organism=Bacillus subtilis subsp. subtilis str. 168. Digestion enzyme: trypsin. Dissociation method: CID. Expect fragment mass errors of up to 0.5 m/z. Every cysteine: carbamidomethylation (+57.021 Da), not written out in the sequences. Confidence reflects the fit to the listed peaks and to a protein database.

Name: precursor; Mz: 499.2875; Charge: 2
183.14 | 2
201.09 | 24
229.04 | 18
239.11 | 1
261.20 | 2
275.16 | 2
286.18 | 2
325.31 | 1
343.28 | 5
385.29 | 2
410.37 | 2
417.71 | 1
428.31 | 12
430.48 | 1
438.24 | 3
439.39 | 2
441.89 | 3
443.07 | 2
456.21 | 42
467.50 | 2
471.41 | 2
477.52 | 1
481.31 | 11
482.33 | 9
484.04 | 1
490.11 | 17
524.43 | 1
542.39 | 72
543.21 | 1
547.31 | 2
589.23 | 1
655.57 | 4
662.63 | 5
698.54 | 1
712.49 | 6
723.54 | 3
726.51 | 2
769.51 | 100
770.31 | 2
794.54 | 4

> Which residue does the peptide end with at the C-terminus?
That is lysine (K).

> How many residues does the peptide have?
Its length is 11 residues.

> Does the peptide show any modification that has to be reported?
No, there is none to report.

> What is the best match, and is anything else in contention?
DIGGIPGIAGK
Chance of being right: 0.99
Lower-ranked matches: -

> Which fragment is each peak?
275.16 = y3 +AGK | 542.39 = y6 +PGI | 655.57 = y7 +I | 712.49 = y8 +G | 769.51 = y9 +G | 441.89 = y10^2+ +I | 229.04 = b2 +DI | 343.28 = b4 +GG | 456.21 = b5 +I | 723.54 = b8 +PGI | 794.54 = b9 +A | 438.24 = b5-H2O | 201.09 = a2 | 428.31 = y5-NH3 or a5 | 490.11 = parent-H2O^2+ | 543.21 = y6 M+1

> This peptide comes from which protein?
Ferredoxin--NADP reductase 1 (ycgT, O31475), residues 57 to 67.

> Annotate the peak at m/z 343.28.
The ion observed at m/z 343.28 is b4. It represents the first 4 residues (DIGG), charge 1+.

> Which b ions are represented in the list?
b2, b4, b5, b8 and b9.

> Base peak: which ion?
It is y9 at m/z 769.51: the last 9 residues (GGIPGIAGK), charge 1+.